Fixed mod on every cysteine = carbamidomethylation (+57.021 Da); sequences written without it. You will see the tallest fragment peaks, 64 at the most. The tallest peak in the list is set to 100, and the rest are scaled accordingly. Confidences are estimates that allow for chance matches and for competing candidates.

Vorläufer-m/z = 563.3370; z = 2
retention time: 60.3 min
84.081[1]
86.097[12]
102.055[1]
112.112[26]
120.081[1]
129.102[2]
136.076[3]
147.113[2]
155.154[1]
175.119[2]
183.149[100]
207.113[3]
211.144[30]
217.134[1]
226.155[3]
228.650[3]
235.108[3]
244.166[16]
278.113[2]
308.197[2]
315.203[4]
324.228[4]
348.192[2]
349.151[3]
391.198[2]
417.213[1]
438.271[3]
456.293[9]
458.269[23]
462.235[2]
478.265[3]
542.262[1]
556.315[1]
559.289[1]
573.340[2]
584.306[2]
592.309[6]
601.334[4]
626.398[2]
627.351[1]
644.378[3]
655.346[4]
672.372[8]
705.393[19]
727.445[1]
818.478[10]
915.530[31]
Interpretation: [Delta:H(2)C(2)]-ALPLLNYAPK
Probability correct: 85%
Alternative assignments: none close
PTMs: an acetaldehyde adduct on the N-terminus | Precursor mass error: +0.1 ppm | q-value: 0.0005 | Taxon: Synechocystis sp. | Precursor neutral mass: 1124.659 Da
Peak annotations: 147.113 (y(1)); 244.166 (y(2)); 315.203 (y(3)); 478.265 (y(4)); 592.309 (y(5)); 705.393 (y(6)); 818.478 (y(7)); 915.530 (y(8)); 458.269 (y(8)²⁺); 211.144 (b(2)); 308.197 (b(3)); 129.102 (y(1)-H2O); 226.155 (y(2)-H2O); 183.149 (a(2)); 207.113 (internal YA-CO); 235.108 (internal YA); 278.113 (internal NY); 324.228 (internal LPL); 349.151 (internal NYA); 391.198 (internal LNY); 438.271 (internal PLLN); 462.235 (internal LNYA); 601.334 (internal PLLNY); 672.372 (internal PLLNYA); 84.081 (K-NH3 immonium); 86.097 (L/I immonium); 136.076 (Y immonium)

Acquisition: Species sampled: Synechocystis sp. PCC 6803 substr. GT-I. The sample: strain: PCC 6803 substrain GT-I; material: cells; medium: BG-11; setting: turbidostat photobioreactor, artificial day-night light regime, 7% CO2. The digest was prepared with trypsin. MS instrument: Q Exactive HF | fragmentation: HCD.